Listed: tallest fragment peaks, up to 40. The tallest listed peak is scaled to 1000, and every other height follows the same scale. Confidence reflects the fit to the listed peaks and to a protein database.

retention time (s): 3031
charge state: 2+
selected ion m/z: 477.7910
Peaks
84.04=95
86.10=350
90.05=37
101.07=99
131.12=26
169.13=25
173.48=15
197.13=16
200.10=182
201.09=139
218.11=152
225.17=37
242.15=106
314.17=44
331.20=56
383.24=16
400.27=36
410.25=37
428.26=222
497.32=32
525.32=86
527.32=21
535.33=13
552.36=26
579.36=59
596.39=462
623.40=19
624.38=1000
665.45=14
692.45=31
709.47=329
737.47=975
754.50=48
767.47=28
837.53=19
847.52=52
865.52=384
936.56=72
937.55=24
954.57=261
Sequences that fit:
  RLGTPVLQA: 0.99
Modifications: none
Calculated mass: 953.5658 Da
Cleavages seen: 5 of 8
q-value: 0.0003
Protein: Phosphoenolpyruvate carboxykinase [GTP], mitochondrial (PCK2, Q16822)
Taxon: Homo sapiens
Observed mass: 953.567 Da
Stretches of unproven order: R1-T4
Peak annotations:
  90.05 y1
  218.11 y2
  331.20 y3
  527.32 y5
  428.26 b4
  525.32 b5
  624.38 b6
  737.47 b7
  865.52 b8
  200.10 y2-H2O
  201.09 y2-NH3
  314.17 y3-NH3
  410.25 b4-H2O
  847.52 b8-H2O
  400.27 a4
  497.32 a5
  596.39 a6
  709.47 a7
  837.53 a8
  954.57 prec
  169.13 int(PV-CO)
  197.13 int(PV)
  242.15 int(LQ)
  84.04 immonium Q-NH3
  86.10 immonium L/I
  101.07 immonium Q

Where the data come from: Sample from Homo sapiens. Recorded for this sample: run type: fraction series; strain: SK-N-MC expressing HLA-A*02:01; material: cells; health: Ewing sarcoma; treatment: untreated; extract: HLA class I peptides (bb7.2 immunoprecipitation); fraction: 7. No protease digestion was performed before the peptides were measured. Acquisition was done on Orbitrap Fusion.